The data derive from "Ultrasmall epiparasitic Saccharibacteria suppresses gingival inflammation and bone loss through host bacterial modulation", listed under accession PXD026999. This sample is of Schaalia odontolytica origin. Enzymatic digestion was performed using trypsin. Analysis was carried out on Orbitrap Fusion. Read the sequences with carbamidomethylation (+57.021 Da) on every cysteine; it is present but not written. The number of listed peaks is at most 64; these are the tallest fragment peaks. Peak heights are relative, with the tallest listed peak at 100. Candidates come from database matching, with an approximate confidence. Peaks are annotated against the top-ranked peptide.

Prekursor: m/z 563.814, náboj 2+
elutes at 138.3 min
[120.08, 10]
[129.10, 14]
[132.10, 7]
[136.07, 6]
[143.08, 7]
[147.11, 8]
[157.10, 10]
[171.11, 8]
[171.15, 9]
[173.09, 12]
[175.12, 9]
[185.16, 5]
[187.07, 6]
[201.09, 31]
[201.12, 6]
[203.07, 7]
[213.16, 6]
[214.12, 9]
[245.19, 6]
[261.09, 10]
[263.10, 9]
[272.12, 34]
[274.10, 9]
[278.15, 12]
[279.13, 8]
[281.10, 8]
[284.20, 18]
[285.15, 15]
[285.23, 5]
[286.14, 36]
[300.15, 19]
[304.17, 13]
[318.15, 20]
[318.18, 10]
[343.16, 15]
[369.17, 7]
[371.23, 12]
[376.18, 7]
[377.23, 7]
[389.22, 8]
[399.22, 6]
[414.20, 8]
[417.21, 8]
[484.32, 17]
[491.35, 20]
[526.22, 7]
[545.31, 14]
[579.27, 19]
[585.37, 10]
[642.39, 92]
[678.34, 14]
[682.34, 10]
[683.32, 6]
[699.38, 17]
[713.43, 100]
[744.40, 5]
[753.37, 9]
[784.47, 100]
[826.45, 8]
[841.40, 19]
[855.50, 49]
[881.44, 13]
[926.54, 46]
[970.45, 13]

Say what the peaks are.
ion	m/z
y1 +R	175.12
y4 +PLV	484.32
y5 +T	585.37
y6 +G	642.39
y7 +A	713.43
y8 +A	784.47
y9 +A	855.50
y10 +A	926.54
b2 +AE	201.09
b3 +A	272.12
b4 +A	343.16
b5 +A	414.20
a2	173.09
internal AA	143.08
internal LV-CO	185.16
internal LV	213.16
internal AAA	214.12
internal AAAA	285.15

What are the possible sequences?
1. AEAAAAGTPLVR, probability 0.99

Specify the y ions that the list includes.
y1, y4, y5, y6, y7, y8, y9 and y10.